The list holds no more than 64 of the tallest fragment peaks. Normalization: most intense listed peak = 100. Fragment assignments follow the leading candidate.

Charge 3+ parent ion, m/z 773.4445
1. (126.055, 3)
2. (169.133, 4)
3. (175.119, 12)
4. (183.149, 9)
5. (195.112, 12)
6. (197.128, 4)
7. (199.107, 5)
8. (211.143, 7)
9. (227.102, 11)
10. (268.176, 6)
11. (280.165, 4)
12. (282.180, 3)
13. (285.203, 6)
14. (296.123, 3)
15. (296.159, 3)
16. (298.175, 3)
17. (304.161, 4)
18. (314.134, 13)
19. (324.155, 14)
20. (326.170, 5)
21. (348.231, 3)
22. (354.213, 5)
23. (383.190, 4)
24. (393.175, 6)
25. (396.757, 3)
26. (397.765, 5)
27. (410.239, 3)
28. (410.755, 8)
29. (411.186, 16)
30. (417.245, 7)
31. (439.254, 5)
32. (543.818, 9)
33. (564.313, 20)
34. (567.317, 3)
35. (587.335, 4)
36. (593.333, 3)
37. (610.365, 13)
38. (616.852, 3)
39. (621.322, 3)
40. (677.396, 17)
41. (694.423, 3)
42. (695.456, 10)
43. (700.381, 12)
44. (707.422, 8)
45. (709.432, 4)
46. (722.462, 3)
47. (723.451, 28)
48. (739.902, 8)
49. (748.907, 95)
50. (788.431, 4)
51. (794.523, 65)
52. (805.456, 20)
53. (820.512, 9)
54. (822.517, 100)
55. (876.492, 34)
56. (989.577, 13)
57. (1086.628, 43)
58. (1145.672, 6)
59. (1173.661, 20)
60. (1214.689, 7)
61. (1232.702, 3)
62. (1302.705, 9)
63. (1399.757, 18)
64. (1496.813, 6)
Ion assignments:
ion	m/z
y1 +R	175.119
y2 +E	304.161
y3 +L	417.245
y4 +F	564.313
y5 +L	677.396
y6 +Q	805.456
y7 +A	876.492
y8 +L	989.577
y9 +P	1086.628
y9^2	543.818
y10 +S	1173.661
y10^2	587.335
y11 +E	1302.705
y12 +P	1399.757
y12^2	700.381
y13 +P	1496.813
y13^2	748.907
b2 +KR	285.203
b5 +PVE	610.365
b6 +L	723.451
b7 +V	822.517
b10 +PPE	1145.672
b11 +S	1232.702
b11^2	616.852
y6-NH3	788.431
y13-H2O^2	739.902
b2-NH3	268.176
b11-H2O	1214.689
a6	695.456
a7	794.523
int PV-CO	169.133
int PL-CO	183.149
int PP	195.112
int PV	197.128
int PE-CO	199.107
int PL	211.143
int PE	227.102
int SPL-H2O	280.165
int PLA	282.180
int PES-H2O	296.123
int SPL	298.175
int PES	314.134
int PPE	324.155
int PVE	326.170
int PLAQ	410.239
int PPES	411.186
int PVEL	439.254
int PPESPL	621.322
Call: KRPVELVPPESPLAQLFLER
Assignment confidence: firm
Mods: none
Elemental formula: C107H176N28O29
Calculated mass: 2317.3158 Da
Intensity explained: 91%
Protein's organism: Homo sapiens
Order taken from the database: K1-R2, P3-E5

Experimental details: The specimen is from Homo sapiens. Ion dissociation was performed by HCD.